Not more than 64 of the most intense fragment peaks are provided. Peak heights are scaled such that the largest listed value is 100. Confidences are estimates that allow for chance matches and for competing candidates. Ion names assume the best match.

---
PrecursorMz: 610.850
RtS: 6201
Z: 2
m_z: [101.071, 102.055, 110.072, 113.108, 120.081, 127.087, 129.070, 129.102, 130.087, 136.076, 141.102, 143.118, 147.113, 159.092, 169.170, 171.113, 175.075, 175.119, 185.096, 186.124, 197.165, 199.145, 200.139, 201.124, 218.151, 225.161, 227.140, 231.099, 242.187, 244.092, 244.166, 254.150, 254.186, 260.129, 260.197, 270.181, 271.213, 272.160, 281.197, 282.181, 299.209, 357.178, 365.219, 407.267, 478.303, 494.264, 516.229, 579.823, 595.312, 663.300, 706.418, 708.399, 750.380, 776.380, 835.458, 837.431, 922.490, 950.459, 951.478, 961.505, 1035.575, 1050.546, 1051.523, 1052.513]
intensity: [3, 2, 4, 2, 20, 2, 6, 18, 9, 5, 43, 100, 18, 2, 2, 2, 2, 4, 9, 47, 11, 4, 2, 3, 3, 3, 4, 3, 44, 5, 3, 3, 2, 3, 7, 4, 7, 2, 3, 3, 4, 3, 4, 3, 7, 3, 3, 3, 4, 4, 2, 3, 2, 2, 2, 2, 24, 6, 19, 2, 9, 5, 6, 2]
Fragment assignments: {"147.113": "y1", "260.197": "y2", "407.267": "y3", "478.303": "y4", "706.418": "y6", "835.458": "y7", "922.490": "y8", "1035.575": "y9", "186.124": "b1", "299.209": "b2", "961.505": "b8", "129.102": "y1-H2O", "130.087": "y1-NH3", "242.187": "y2-H2O", "281.197": "b2-H2O", "282.181": "b2-NH3", "271.213": "a2", "102.055": "immonium E", "120.081": "immonium F"}
Assignment: (cam)-KISELDAFLK
Match probability: 85%
Modifications: carbamidomethylation on the N-terminus; Elemental formula: C56H93N13O17; Calculated monoisotopic mass: 1219.6812 Da; Protein's organism: Homo sapiens; Measured neutral mass: 1219.685 Da; Residues the ladder does not order: L5-D6

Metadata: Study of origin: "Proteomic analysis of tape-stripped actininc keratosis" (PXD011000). Organism: Homo sapiens. The study evaluates tape stripping of the stratum corneum as a non-invasive way to profile the skin proteome in actinic keratosis. Tape strips from lesional and normal skin of five patients were analysed by label-free LC-MS/MS, each in two technical replicate injections. Recorded for this sample: material: skin stratum corneum (tape strip); clinical group: actinic keratosis lesion. Cleaved with trypsin. Recorded with HCD fragmentation (instrument: Q Exactive).